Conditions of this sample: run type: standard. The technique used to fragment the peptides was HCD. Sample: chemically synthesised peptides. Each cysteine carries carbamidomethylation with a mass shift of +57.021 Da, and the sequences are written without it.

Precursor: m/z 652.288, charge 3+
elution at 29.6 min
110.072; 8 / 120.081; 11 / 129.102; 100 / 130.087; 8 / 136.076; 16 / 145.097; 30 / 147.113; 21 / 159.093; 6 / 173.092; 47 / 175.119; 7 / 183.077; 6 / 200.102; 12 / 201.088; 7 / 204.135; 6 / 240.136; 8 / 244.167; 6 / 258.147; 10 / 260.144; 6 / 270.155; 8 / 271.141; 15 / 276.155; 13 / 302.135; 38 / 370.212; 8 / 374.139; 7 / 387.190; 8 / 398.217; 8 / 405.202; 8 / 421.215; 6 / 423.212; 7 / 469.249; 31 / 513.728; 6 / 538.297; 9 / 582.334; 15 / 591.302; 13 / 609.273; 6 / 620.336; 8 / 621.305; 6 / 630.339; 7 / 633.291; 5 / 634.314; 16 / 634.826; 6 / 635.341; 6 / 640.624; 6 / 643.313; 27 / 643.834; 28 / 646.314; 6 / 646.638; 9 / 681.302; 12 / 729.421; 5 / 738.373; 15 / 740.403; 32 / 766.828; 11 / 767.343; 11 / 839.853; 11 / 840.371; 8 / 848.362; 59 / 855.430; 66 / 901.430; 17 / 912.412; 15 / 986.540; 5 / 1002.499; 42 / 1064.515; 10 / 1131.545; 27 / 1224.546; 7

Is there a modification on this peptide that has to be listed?
Nope.

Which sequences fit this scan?
- MKYGNHCYYFSVEEK | very high

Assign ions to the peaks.
147.113 -> y1 +K, 276.155 -> y2 +E, 405.202 -> y3 +E, 591.302 -> y5 +SV, 738.373 -> y6 +F, 901.430 -> y7 +Y, 1064.515 -> y8 +Y, 1224.546 -> y9 +C, 681.302 -> y10++ +H, 766.828 -> y12++ +GN, 848.362 -> y13++ +Y, 912.412 -> y14++ +K, 260.144 -> b2 +MK, 423.212 -> b3 +Y, 840.371 -> b13++, 129.102 -> y1-H2O, 130.087 -> y1-NH3, 258.147 -> y2-H2O, 387.190 -> y3-H2O, 839.853 -> y13-NH3++, 110.072 -> Imm-H, 120.081 -> Imm-F, 136.076 -> Imm-Y

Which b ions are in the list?
b2, b3 and b13.

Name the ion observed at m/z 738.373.
That's y6 at m/z 738.373, in other words the last 6 residues (FSVEEK), charge 1+.

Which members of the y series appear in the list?
y1, y2, y3, y5, y6, y7, y8, y9, y10, y12, y13 and y14.